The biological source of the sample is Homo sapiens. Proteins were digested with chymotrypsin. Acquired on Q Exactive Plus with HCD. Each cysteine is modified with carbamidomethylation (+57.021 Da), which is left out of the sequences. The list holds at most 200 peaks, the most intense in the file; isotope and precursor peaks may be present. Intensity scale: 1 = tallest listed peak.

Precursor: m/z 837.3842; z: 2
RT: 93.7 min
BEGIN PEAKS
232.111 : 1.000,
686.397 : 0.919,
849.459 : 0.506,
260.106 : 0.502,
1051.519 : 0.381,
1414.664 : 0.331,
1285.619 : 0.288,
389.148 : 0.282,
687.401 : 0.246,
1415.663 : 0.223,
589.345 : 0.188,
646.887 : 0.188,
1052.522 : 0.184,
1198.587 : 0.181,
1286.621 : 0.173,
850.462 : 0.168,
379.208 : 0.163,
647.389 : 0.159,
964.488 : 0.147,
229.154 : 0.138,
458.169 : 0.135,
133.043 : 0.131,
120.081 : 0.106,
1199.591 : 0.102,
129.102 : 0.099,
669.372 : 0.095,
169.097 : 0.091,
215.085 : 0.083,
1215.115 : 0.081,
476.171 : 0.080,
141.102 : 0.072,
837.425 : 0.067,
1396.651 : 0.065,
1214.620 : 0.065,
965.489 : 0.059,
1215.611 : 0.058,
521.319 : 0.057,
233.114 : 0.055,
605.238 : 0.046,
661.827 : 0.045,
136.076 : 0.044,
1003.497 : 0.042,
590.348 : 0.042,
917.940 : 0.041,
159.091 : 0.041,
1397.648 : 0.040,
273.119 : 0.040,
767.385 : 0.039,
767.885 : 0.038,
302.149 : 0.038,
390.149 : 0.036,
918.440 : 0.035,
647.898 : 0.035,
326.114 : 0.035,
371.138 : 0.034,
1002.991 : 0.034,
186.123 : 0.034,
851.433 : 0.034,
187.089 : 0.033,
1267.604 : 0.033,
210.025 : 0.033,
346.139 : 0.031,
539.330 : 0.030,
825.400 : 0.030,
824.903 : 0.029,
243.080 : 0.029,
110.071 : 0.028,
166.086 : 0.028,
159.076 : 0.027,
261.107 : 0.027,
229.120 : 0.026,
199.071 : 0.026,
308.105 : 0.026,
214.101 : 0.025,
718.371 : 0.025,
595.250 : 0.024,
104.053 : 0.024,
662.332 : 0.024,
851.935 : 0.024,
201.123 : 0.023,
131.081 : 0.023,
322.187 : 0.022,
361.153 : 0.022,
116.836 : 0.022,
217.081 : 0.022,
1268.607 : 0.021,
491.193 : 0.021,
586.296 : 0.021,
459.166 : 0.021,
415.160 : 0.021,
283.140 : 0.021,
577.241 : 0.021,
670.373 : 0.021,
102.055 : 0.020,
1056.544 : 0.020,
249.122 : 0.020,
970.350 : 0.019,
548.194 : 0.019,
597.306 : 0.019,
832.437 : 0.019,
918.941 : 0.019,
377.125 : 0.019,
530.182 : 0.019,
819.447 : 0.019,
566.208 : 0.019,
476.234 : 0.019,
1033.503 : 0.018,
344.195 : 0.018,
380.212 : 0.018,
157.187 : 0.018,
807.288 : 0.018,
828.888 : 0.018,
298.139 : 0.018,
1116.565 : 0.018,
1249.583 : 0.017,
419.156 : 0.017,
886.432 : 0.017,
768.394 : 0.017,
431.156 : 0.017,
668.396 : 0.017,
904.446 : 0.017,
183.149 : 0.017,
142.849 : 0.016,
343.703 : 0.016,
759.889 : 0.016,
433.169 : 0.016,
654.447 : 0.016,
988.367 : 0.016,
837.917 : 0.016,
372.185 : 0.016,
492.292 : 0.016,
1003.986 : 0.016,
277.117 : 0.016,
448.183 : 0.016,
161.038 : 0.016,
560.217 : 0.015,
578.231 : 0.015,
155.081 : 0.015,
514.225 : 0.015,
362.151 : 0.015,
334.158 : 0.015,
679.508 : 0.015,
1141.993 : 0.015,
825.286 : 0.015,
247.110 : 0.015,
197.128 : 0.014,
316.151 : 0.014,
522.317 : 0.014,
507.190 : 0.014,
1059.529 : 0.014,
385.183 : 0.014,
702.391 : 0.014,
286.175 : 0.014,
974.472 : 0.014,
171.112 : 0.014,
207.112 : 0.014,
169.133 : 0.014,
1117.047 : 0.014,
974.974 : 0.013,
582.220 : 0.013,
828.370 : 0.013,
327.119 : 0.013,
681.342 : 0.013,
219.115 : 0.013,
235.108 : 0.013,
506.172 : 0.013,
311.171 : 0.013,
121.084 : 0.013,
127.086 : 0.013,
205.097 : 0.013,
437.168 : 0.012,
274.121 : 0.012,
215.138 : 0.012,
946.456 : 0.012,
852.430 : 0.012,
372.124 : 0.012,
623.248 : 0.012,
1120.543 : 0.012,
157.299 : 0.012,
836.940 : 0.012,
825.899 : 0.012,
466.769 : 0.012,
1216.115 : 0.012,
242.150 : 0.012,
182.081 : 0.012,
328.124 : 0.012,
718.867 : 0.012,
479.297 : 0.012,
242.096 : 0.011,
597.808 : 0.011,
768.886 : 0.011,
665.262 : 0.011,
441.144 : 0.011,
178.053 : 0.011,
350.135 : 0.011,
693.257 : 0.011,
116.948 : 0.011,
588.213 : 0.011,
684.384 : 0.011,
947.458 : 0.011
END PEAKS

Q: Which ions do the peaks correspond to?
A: a2 232.11; y6 686.40; y7 849.46; b2 260.11; y9 1051.52; y12 1414.66; y11 1285.62; b3 389.15; y6 13C 687.40; y12 13C 1415.66; y5 589.35; y9 13C 1052.52; y10 1198.59; y11 13C 1286.62; y7 13C 850.46; y3 379.21; y8 964.49; b4-H2O 458.17; a1 133.04; imm. F 120.08; y10 13C 1199.59; y6-NH3 669.37; y12-H2O 1396.65; y8 13C 965.49; internal PPLGR 521.32; a2 13C 233.11; b5-H2O 605.24; imm. Y 136.08; y5 13C 590.35; y12-H2O 13C 1397.65; b3 13C 390.15; b3-H2O 371.14; y11-H2O 1267.60; y1 166.09; b2 13C 261.11; internal VE 229.12; internal ES-H2O 199.07; a5 595.25; internal VE-CO 201.12; y2 322.19; a3 361.15; internal ES 217.08; y11-H2O 13C 1268.61; y6-NH3 13C 670.37; imm. E 102.06; y7-NH3 832.44; y9-H2O 1033.50; y3 13C 380.21; internal VES-H2O 298.14; b8 988.37; y4 492.29; internal VES 316.15; internal LG 171.11; internal SF-CO 207.11; internal SF 235.11; imm. F 13C 121.08; internal SFSD 437.17; b5 623.25; b2-H2O 242.10; internal FSD 350.14

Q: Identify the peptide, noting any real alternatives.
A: CVESFSDYPPLGRF
Certainty: 99%
Close rivals: -

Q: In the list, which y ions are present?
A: y1, y2, y3, y4, y5, y6, y7, y8, y9, y10, y11 and y12.

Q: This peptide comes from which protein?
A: Elongation factor 1-alpha 1 (EEF1A1, P68104), residues 411 to 424 (shared; other genes: 1).